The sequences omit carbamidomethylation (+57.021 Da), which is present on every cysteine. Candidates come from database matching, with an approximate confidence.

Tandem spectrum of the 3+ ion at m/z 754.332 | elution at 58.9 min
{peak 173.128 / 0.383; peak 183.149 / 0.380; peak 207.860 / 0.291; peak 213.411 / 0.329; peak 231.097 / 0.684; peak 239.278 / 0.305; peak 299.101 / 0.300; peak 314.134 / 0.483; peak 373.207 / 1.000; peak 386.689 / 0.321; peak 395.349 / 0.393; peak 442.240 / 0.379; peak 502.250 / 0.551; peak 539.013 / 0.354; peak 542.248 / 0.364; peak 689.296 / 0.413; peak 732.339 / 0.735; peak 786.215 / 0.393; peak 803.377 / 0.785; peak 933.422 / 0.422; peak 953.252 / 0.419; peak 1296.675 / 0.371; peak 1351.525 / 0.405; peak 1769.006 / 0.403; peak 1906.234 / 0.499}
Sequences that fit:
* TETVEEPIDEDAEATEEPEK, highly likely, 90%
Mods: none; Molecular formula: C93H145N21O44; Share of listed intensity explained: 44%; Neutral mass: 2259.974 Da
Identified fragments:
231.10: b2
314.13: b3-H2O
373.21: y3
502.25: y4
542.25: b5-H2O
689.30: b6
732.34: y6
803.38: y7

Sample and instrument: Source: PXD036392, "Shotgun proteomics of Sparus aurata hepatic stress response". Origin (species): Sparus aurata. Sample details: material: liver; trial: overcrowding; time: 54 days. Protease for the digest: trypsin. Instrument = Q Exactive.